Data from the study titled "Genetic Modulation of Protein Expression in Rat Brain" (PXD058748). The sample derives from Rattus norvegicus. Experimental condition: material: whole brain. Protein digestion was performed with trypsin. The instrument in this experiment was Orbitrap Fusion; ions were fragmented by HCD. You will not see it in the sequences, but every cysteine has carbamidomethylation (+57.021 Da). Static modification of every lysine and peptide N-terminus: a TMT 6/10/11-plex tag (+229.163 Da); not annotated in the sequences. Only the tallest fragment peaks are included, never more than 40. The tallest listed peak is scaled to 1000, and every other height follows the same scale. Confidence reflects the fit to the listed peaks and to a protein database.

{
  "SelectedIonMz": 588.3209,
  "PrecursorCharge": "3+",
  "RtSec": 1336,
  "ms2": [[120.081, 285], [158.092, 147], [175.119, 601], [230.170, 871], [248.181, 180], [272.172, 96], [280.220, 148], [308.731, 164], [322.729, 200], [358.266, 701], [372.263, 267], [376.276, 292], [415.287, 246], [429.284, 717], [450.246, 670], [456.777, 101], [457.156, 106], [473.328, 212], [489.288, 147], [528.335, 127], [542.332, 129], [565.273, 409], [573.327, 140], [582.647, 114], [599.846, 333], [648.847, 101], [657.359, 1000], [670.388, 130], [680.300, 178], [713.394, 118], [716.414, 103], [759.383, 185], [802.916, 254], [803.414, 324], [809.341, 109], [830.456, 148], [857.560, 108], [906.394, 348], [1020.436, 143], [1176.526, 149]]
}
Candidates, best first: {"KGVNPEDDFQR": "very strong, 99%"}
Chemical formula: C71[13C]8H125N19[15N]2O24
Calculated monoisotopic mass: 1761.9415 Da
Precursor mass error: -0.4 ppm
Explained intensity: 65%
Backbone bonds with an ion: 9 of 10
Taxon: Rattus norvegicus
Measured neutral mass: 1761.941 Da
Stretches of unproven order: F9-Q10
Ions assigned:
657.359 b(8)^2
230.170 whole tag
429.284 b(4)^2
450.246 y(3)
175.119 y(1)
565.273 y(4)
906.394 y(7)
599.846 b(7)^2
120.081 imm F
372.263 b(3)^2
322.729 b(2)^2
680.300 y(5)
1176.526 y(10)
158.092 y(1)-NH3
1020.436 y(8)
542.332 b(6)^2
582.647 precursor-NH3^3
809.341 y(6)
857.560 b(4)
457.156 int. PEDD
648.847 b(8)-NH3^2